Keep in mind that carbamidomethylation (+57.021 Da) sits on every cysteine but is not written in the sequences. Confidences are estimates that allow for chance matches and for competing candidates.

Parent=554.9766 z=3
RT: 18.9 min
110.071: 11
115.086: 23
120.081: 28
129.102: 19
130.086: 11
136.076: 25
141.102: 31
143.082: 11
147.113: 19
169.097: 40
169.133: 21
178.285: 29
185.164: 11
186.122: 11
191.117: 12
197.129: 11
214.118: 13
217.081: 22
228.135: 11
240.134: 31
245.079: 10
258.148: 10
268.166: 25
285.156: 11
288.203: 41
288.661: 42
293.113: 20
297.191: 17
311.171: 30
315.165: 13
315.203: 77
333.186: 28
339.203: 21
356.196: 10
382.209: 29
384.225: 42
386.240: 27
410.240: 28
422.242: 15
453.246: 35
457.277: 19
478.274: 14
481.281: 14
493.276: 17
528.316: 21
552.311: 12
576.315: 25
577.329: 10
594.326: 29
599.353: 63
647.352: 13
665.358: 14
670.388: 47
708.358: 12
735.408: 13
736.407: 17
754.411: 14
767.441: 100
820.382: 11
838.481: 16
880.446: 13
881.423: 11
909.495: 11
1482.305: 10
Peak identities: {"a2": 115.086, "y1-H2O": 129.102, "y1-NH3": 130.086, "internal AP-CO": 141.102, "b2": 143.082, "y1": 147.113, "internal AP": 169.097, "internal PV-CO": 169.133, "internal PV": 197.129, "internal AAA": 214.118, "b3": 240.134, "internal APV": 268.166, "internal AAAA": 285.156, "y3-H2O": 297.191, "internal AAPA": 311.171, "internal AAAT": 315.165, "y3": 315.203, "b4": 339.203, "internal PAAAA": 382.209, "y9(2+)": 384.225, "y4": 386.240, "b5": 410.240, "internal PAAAAA": 453.246, "y5": 457.277, "b6": 481.281, "y6": 528.316, "b7": 552.311, "y7": 599.353, "y8": 670.388, "b9": 754.411, "y9": 767.441, "y10": 838.481}
Match: AAPVAAATTAAPAAAAAPAK
Confidence in the match: near certain
Lower-ranked matches: -
Modifications: none | Elemental formula: C73H123N21O23 | Precursor mass error: -1.3 ppm | Bonds covered: 16 of 19 | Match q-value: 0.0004 | Protein: Large ribosomal subunit protein uL10 (RPLP0, P05388) | Specificity: one end was not made by the enzyme | Order not fixed by the main ion series: P18-A19

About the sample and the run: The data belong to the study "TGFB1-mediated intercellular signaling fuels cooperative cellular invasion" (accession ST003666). Derived from Homo sapiens. Experimental condition: material: conditioned medium; strain: follower subpopulation. Proteins were proteolysed with trypsin. Instrument used: Thermo Orbitrap Fusion Lumos Tribrid. Fragmentation used: HCD.